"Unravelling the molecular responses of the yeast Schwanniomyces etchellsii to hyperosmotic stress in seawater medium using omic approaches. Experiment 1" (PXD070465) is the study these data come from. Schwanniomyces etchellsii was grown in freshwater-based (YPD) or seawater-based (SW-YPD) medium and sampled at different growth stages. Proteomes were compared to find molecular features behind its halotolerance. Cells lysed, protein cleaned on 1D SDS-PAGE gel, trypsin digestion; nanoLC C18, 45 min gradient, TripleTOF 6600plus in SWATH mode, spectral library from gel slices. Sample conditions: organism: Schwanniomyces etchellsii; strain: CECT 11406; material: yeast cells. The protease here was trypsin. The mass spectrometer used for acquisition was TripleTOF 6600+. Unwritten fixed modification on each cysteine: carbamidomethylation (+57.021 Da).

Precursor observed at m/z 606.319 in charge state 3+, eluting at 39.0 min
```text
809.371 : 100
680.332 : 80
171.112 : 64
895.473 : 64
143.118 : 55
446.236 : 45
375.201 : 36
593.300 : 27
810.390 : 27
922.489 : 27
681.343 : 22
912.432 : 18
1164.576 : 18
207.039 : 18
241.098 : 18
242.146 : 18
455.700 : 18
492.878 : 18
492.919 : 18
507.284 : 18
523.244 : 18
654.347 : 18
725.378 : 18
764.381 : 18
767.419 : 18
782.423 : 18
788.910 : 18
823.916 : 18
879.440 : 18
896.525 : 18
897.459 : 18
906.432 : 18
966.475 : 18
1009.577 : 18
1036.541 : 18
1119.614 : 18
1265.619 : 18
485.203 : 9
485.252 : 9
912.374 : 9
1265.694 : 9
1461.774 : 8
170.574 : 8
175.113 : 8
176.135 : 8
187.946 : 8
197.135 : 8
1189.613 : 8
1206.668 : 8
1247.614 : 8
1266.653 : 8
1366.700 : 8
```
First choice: GLAPNVTELLESFANNK
Confidence: 0.99
Other candidates: none close
Modified residues: none | Molecular formula: C80H129N21O27 | Monoisotopic mass: 1815.9367 Da | Intensity explained: 52% | Cleavages seen: 10 of 16 | Precursor neutral mass: 1815.935 Da | Order taken from the database: G1-L2, P4-V6, E8-L9, N15-K17
Marked peaks: 143.12 [a2], 171.11 [b2], 242.15 [b3], 375.20 [y3], 446.24 [y4], 593.30 [y5], 680.33 [y6], 764.38 [b8-H2O], 809.37 [y7], 823.92 [y15++], 895.47 [b9], 1119.61 [b11-H2O], 1164.58 [y10], 1247.61 [y11-H2O], 1265.62 [y11]